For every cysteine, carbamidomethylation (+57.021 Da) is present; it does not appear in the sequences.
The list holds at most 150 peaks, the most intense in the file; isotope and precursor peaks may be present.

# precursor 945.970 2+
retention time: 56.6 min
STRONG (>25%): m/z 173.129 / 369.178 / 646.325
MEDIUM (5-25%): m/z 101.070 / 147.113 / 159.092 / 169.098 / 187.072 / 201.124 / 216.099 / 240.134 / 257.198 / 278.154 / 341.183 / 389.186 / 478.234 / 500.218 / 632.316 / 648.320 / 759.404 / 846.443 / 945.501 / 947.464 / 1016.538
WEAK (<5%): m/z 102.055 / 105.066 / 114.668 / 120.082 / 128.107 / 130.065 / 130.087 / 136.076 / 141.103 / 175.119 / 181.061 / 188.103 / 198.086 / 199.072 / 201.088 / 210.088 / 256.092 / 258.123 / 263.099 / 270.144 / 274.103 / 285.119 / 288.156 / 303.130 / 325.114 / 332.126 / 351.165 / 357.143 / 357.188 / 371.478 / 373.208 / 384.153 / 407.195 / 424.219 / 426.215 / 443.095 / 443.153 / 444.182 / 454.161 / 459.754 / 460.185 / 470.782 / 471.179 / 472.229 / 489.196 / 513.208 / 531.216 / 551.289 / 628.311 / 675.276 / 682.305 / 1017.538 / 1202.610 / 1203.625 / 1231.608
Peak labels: 147.113 is y1, 278.154 is y2, 407.195 is y3, 478.234 is y4, 646.325 is y6, 759.404 is y7, 846.443 is y8, 1016.538 is y10, 1202.610 is y11, 201.124 is b2, 288.156 is b3, 130.087 is y1-NH3, 389.186 is y3-H2O, 628.311 is y6-H2O, 270.144 is b3-H2O, 173.129 is a2, 141.103 is PA-CO internal, 169.098 is PA internal, 187.072 is GE internal, 188.103 is SQ-CO internal, 198.086 is SQ-H2O internal, 201.088 is AE internal, 216.099 is SQ internal, 240.134 is PAA internal, 256.092 is SGE-H2O internal, 258.123 is WA internal, 274.103 is SGE internal, 285.119 is SQS-H2O internal, 303.130 is SQS internal, 332.126 is AEM internal, 369.178 is PAAE internal, 460.185 is SGEW internal, 500.218 is PAAEM internal, 101.070 is Imm-Q, 102.055 is Imm-E, 159.092 is Imm-W, 1017.538 is y10 13C
Assignment: TVSQSGEWAVSIPAAEMK
Assignment confidence: 99%
Could also be: none in contention
Modified residues: none | Chemical formula: C82H131N21O28S | Share of listed intensity explained: 74% | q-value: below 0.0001 | Observed mass: 1889.925 Da | Residues the ladder does not order: T1-V2, Q4-E7, A9-V10, P13-A14

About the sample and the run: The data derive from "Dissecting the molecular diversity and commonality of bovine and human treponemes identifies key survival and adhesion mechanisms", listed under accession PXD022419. Sample conditions: material: cell pellet. Enzymatic digestion was performed using trypsin. Run on Q Exactive.